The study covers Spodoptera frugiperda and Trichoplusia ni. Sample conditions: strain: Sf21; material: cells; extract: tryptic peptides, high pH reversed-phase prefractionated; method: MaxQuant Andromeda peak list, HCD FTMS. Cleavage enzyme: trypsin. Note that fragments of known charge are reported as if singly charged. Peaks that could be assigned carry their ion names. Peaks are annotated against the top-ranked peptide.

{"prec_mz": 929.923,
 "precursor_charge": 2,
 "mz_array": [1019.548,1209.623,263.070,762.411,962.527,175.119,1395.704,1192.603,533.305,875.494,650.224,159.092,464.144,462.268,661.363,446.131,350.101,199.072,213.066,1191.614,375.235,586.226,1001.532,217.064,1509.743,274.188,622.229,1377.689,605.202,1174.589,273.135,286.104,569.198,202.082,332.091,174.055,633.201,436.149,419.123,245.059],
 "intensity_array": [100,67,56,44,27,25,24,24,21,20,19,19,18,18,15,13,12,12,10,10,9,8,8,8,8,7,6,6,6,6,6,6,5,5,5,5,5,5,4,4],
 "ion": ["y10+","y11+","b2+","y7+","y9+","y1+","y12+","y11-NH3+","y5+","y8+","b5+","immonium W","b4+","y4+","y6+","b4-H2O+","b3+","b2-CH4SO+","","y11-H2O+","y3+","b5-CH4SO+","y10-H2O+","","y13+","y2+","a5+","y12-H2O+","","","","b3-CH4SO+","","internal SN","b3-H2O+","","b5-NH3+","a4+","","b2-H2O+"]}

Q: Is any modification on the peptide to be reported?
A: Yes, it bears oxidation on M1 and oxidation to kynurenine on W6.

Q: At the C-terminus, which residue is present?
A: R (arginine).

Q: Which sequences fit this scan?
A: M(ox)DSNWW(kyn)GSITQASTVR
Confidence in the match: 0.90

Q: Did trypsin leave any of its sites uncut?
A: Missed sites: 0.